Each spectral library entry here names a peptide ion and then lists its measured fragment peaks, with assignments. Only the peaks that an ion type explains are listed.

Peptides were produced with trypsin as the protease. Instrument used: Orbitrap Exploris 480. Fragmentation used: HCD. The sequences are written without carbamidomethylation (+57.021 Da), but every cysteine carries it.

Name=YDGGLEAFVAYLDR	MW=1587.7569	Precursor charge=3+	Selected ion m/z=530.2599
# mass	height	annotation
637.33	100	y5
120.08	99	immonium F
566.29	50	y4
136.08	41	immonium Y
736.40	32	y6
175.12	23	y1
235.11	20	int AY
403.23	19	y3
706.30	18	b7
853.38	13	b8
207.11	12	int AY-CO
635.27	8	b6
171.11	8	int GL
143.12	8	int GL-CO
228.13	7	int GGL
883.46	6	y7
219.11	6	int AF
102.06	6	immonium E
290.15	5	y2
688.30	5	b7-H2O
835.36	4	b8-H2O
251.10	4	a2
$$$$
Match probability: 99%

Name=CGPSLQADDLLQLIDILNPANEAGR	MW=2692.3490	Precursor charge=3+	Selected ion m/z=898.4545
# mass	height	annotation
714.35	100	y7
828.39	74	y8
941.48	40	y9
1169.59	40	y11
1057.46	38	b10
342.20	23	int DLL
1299.59	22	b12 M+1
1298.59	22	b12
1282.65	20	y12
1054.56	18	y10
242.15	16	int LQ
944.37	15	b9
101.07	14	immonium Q
546.26	11	y5
643.28	11	b6
232.14	10	y2
1412.69	8	b13 M+1
1411.69	8	b13
529.23	7	y5-NH3
1152.54	7	b11-H2O
228.13	7	int LN
1153.53	7	b11-NH3
515.22	7	b5
303.17	6	y3
$$$$
Match probability: 99%

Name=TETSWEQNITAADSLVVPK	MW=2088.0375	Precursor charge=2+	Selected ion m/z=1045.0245
# mass	height	annotation
244.17	100	y2
1000.57	85	y10
1484.78	40	y14
343.23	34	y3
1355.73	33	y13
1227.70	32	y12
1089.49	23	b9
899.52	23	y9
587.25	20	b5-H2O
1629.74	17	b15-H2O
757.44	16	y7
129.10	16	y1-H2O
716.30	15	b6-H2O
828.49	15	y8
231.10	15	b2
401.17	13	b4-H2O
976.41	13	b8
147.11	12	y1
159.09	11	immonium W
442.30	11	y4
$$$$
Match probability: 99%